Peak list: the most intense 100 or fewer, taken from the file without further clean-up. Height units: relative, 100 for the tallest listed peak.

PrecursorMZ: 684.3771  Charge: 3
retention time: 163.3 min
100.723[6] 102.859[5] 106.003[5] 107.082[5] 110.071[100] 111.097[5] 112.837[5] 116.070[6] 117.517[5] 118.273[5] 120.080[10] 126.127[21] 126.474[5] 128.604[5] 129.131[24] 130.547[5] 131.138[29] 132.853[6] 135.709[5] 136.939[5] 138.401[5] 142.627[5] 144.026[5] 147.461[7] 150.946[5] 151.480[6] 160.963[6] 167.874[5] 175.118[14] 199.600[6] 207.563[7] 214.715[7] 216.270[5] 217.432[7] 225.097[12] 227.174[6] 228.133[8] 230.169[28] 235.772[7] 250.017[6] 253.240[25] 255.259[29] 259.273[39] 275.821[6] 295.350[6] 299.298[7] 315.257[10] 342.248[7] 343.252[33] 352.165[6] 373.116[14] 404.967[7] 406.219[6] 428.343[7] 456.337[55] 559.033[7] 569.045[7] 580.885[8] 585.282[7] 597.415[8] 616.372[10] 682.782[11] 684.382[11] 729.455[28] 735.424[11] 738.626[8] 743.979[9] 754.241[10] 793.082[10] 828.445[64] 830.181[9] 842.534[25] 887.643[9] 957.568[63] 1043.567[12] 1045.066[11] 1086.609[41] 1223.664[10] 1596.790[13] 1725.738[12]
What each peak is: 175.118 (y1 +R) | 616.372 (y5) | 729.455 (y6 +L) | 842.534 (y7 +L) | 957.568 (y8 +D) | 1086.609 (y9 +E) | 1223.664 (y10 +H) | 343.252 (b1 +[+229.1629]-L) | 456.337 (b2 +I) | 828.445 (b5 +PC[+57.0215]D) | 315.257 (a1) | 428.343 (a2) | 227.174 (internal-LL) | 228.133 (internal-LN) | 373.116 (internal-PC[+57.0215]D) | 754.241 (internal-PC[+57.0215]DHED) | 110.071 (Imm-H) | 230.169 (whole tag) | 126.127 (reporter) | 129.131 (reporter) | 131.138 (reporter)
Best candidate: [+229.1629]-LIPC[+57.0215]DHEDLLNITLR
Probability: 99%
Alternative assignments: none found
Mods: a TMT 6/10/11-plex tag on the N-terminus and carbamidomethylation on C4
Monoisotopic mass: 2050.1084 Da
Precursor mass error: +0.5 ppm
Explained intensity: 55%
Bond coverage: 9 of 14
From protein: Kinesin-associated protein 3 (MGAL_10B039196, A0A8B6CL03)
Protein's organism: Mytilus galloprovincialis
Observed mass: 2050.109 Da
Residues whose order the peaks leave open: P3-D5, N11-L14

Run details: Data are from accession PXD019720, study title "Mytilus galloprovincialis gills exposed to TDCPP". The sample was taken from Mytilus galloprovincialis. Sample conditions: run type: fraction series; material: gills; mixed conditions: control, solvent control (acetone) and TDCPP 10 µg/L at 7 and 28 days; extract: high pH reversed-phase peptide fraction; fraction: fraction 5. Enzyme: trypsin. Instrument used: LTQ Orbitrap Elite.